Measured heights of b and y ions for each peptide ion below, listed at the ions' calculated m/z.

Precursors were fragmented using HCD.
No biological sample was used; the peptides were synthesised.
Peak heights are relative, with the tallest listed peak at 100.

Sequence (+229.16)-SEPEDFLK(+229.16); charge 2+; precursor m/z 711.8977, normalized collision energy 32
317.20 17 b1
376.28 32 y1
446.24 75 b2
489.28 3 y6++
489.36 13 y2
543.30 3 b3
636.43 74 y3
672.34 13 b4
751.46 19 y4
787.37 82 b5
880.50 3 y5
934.44 19 b6
977.55 100 y6
1047.52 19 b7
1106.59 14 y7

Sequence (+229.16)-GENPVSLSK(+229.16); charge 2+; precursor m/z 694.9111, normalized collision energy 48
287.19 47 b1
376.28 32 y1
416.23 80 b2
463.31 38 y2
530.28 100 b3
576.39 13 y3
627.33 32 b4
663.42 24 y4
726.40 17 b5
762.49 4 y5
813.43 12 b6
859.55 11 y6
926.51 2 b7
973.59 1 y7

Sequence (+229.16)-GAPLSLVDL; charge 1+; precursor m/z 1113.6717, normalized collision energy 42
247.13 2 y2
287.19 81 b1
358.23 100 b2
455.28 22 b3
568.37 33 b4
655.40 40 b5
768.48 5 b6
867.55 1 b7
982.58 2 b8

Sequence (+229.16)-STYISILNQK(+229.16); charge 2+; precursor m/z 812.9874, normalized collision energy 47
317.20 68 b1
376.28 41 y1
418.25 100 b2
504.33 17 y2
581.31 98 b3
618.38 23 y3
694.40 55 b4
731.46 13 y4
781.43 59 b5
894.51 9 b6
931.58 5 y6
1007.60 5 b7

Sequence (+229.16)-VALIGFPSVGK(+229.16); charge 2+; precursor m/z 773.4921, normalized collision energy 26
329.24 34 b1
376.28 7 y1
400.28 26 b2
433.30 20 y2
513.36 52 b3
532.37 4 y3
609.38 1 y10++
619.40 4 y4
626.44 74 b4
683.47 28 b5
716.45 100 y5
830.53 74 b6
863.52 19 y6
920.54 80 y7
1014.62 3 b8
1033.62 37 y8
1113.69 9 b9
1146.71 17 y9
1170.71 2 b10
1217.75 32 y10

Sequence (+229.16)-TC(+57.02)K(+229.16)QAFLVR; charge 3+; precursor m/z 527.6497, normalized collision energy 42
175.12 100 y1
274.19 7 y2
331.22 11 b1
387.27 7 y3
424.76 24 b3++
488.79 41 b4++
491.25 6 b2
524.30 88 b5++
534.34 8 y4
545.85 4 y7++
597.84 69 b6++
605.38 9 y5
625.87 11 y8++
654.38 23 b7++
703.92 11 b8++
733.44 8 y6
1047.60 1 b5
1194.67 4 b6

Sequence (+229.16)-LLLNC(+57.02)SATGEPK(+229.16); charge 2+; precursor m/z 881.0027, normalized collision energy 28
343.25 35 b1
376.28 8 y1
456.34 36 b2
473.33 100 y2
569.42 25 b3
602.37 4 y3
659.39 13 y4
683.47 14 b4
760.44 13 y5
831.48 7 y6
843.50 8 b5
918.51 9 y7
930.53 6 b6
1001.57 7 b7
1078.54 7 y8
1102.61 5 b8
1159.63 3 b9
1192.58 9 y9
1288.68 18 b10
1305.67 6 y10
1418.75 4 y11